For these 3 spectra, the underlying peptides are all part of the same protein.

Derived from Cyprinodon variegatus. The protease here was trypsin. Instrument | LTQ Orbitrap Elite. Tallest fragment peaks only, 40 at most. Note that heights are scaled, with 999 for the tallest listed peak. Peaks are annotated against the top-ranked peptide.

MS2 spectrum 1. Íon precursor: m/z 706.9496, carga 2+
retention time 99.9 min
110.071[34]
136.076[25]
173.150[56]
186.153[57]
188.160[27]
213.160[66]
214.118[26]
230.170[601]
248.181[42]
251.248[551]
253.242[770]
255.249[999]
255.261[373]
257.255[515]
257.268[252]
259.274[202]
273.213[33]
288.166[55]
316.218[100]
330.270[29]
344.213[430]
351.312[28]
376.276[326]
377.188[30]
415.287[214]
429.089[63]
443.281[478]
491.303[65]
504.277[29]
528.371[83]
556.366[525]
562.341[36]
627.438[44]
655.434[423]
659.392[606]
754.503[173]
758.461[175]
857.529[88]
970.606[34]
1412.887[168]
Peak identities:
mz,ion
376.276,y1 +K[+229.1629]
491.303,y2 +D
562.341,y3 +A
659.392,y4 +P
758.461,y5 +V
857.529,y6 +V
970.606,y7 +I
344.213,b1 +[+229.1629]-N
443.281,b2 +V
556.366,b3 +I
655.434,b4 +V
754.503,b5 +V
316.218,a1
415.287,a2
528.371,a3
627.438,a4
1412.887,precursor
213.160,internal VI
230.170,tag ion
Leading candidate: [+229.1629]-NVIVVPADK[+229.1629]
P(correct): 0.99

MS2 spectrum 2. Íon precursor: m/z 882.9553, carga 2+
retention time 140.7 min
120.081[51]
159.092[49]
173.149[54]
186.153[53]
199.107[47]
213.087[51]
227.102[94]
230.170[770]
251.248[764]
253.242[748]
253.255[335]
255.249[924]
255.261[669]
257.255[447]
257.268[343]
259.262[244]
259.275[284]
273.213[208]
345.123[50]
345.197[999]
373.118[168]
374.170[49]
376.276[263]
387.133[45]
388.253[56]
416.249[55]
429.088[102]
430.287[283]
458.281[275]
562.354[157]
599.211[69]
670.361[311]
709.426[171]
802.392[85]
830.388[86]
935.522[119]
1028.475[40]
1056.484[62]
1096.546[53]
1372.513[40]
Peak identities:
mz,ion
376.276,y1 +K[+229.1629]
562.354,y2 +W
709.426,y3 +F
935.522,y5 +PE
345.197,b1 +[+229.1629]-D
458.281,b2 +L
670.361,b4 +PD
830.388,b5 +C[+57.0215]
1056.484,b7 +PE
430.287,a2
802.392,a5
373.118,internal PDC[+57.0215]
374.170,internal PEF
387.133,internal C[+57.0215]PE
599.211,internal PDC[+57.0215]PE
120.081,Imm-F
159.092,Imm-W
230.170,tag ion
Leading candidate: [+229.1629]-DLPDC[+57.0215]PEFWK[+229.1629]
P(correct): 0.99

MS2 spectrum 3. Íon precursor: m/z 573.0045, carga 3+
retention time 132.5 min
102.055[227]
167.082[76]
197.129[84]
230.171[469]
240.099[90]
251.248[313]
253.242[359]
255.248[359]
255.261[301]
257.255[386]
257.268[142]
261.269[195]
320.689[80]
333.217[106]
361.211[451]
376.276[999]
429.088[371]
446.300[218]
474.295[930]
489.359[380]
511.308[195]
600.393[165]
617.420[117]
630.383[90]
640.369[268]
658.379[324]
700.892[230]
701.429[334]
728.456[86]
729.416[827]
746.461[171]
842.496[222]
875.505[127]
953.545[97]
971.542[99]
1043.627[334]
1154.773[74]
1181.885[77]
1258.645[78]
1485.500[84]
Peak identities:
mz,ion
376.276,y1 +K[+229.1629]
489.359,y2 +I
617.420,y3 +Q
746.461,y4 +E
875.505,y5 +E
361.211,b1 +[+229.1629]-M
474.295,b2 +I
658.379,b4 +PS
729.416,b5 +A
842.496,b6 +L
971.542,b7 +E
600.393,y3-NH3
728.456,y4-H2O
640.369,b4-H2O
333.217,a1
446.300,a2
630.383,a4
102.055,Imm-E
230.171,tag ion
Leading candidate: [+229.1629]-MIPSALEEQIK[+229.1629]
P(correct): 0.99

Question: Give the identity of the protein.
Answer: Glutamate decarboxylase like 1 (A0A3Q2D713).

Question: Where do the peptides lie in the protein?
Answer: NVIVVPADK (216-224), MIPSALEEQIK (228-238), DLPDCPEFWK (432-441).

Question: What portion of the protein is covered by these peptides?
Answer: 30/502 residues (6%).